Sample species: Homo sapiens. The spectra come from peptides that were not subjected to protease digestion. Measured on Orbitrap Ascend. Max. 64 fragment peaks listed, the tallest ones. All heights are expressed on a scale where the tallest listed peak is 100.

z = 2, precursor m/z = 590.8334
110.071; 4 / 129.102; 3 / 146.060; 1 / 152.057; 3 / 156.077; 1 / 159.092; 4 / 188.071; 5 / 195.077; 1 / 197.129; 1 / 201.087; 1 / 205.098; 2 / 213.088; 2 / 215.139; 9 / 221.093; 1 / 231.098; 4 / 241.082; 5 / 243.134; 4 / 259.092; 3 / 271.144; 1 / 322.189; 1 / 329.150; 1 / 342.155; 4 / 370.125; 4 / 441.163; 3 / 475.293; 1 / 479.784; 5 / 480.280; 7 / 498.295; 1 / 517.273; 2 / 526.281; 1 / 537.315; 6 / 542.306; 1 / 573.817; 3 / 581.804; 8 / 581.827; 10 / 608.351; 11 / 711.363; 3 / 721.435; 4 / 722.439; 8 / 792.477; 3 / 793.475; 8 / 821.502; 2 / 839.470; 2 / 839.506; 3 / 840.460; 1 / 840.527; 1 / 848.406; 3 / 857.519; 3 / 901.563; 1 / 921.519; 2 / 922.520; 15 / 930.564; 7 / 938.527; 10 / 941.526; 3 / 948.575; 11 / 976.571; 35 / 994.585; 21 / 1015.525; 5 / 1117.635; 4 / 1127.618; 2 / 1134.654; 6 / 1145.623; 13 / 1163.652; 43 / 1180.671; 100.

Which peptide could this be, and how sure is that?
ELVKRVNHW (99%)

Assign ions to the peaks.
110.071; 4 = immonium H / 129.102; 3 = n/a / 146.060; 1 = n/a / 152.057; 3 = n/a / 156.077; 1 = n/a / 159.092; 4 = immonium W / 188.071; 5 = n/a / 195.077; 1 = n/a / 197.129; 1 = n/a / 201.087; 1 = n/a / 205.098; 2 = y1 / 213.088; 2 = n/a / 215.139; 9 = a2 / 221.093; 1 = n/a / 231.098; 4 = n/a / 241.082; 5 = n/a / 243.134; 4 = b2 / 259.092; 3 = n/a / 271.144; 1 = n/a / 322.189; 1 = n/a / 329.150; 1 = n/a / 342.155; 4 = y2 / 370.125; 4 = n/a / 441.163; 3 = n/a / 475.293; 1 = n/a / 479.784; 5 = b8-H2O^2 / 480.280; 7 = b8-NH3^2 / 498.295; 1 = n/a / 517.273; 2 = n/a / 526.281; 1 = n/a / 537.315; 6 = n/a / 542.306; 1 = n/a / 573.817; 3 = n/a / 581.804; 8 = n/a / 581.827; 10 = p-H2O^2 / 608.351; 11 = n/a / 711.363; 3 = y5 / 721.435; 4 = n/a / 722.439; 8 = n/a / 792.477; 3 = n/a / 793.475; 8 = n/a / 821.502; 2 = b7-H2O / 839.470; 2 = y6 / 839.506; 3 = b7 / 840.460; 1 = n/a / 840.527; 1 = n/a / 848.406; 3 = n/a / 857.519; 3 = n/a / 901.563; 1 = n/a / 921.519; 2 = y7-NH3 / 922.520; 15 = n/a / 930.564; 7 = n/a / 938.527; 10 = y7 / 941.526; 3 = n/a / 948.575; 11 = a8 / 976.571; 35 = b8 / 994.585; 21 = n/a / 1015.525; 5 = n/a / 1117.635; 4 = n/a / 1127.618; 2 = n/a / 1134.654; 6 = n/a / 1145.623; 13 = n/a / 1163.652; 43 = n/a / 1180.671; 100 = n/a.
Likely also present: EEEALASKRF (2+, m/z 590.30): b2 259.092, y2 322.189, y4 537.315, y5 608.351, y6 721.435, y7 792.477